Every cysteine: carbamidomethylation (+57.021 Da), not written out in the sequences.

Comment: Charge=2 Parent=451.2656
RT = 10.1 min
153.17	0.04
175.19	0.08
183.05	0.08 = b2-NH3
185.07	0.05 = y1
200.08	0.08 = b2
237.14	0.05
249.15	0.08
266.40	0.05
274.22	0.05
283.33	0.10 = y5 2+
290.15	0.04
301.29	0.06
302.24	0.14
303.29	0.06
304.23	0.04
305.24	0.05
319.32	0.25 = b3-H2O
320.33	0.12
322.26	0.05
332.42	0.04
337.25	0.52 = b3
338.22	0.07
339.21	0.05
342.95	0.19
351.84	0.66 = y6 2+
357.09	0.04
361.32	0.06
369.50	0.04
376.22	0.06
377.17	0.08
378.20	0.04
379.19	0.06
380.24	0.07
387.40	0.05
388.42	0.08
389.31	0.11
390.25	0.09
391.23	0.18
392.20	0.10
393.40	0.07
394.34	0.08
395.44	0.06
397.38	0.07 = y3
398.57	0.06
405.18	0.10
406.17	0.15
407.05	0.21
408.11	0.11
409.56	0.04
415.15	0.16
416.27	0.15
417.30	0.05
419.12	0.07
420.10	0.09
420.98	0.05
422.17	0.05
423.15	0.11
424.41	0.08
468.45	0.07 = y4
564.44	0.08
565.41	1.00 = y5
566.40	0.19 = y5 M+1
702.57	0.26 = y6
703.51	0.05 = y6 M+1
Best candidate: AQHPAIVR[+10.0083] [0.98]
Theoretical neutral mass: 900.5169 Da; Precursor mass error: -0.3 ppm; Matched intensity: 45%; Cleavages seen: 5 of 7; Stretches of unproven order: A1-Q2, I6-V7

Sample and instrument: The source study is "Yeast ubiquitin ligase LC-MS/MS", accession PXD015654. Sampled organism(s): Saccharomyces cerevisiae. Sample conditions: material: cells; medium: synthetic complete medium (SILAC light/heavy); time: early logarithmic phase. Enzymatic digestion was performed using trypsin. Fragmentation: CID; instrument: LTQ Orbitrap Velos. Fragments were measured at unit resolution, so match them within 0.5 m/z.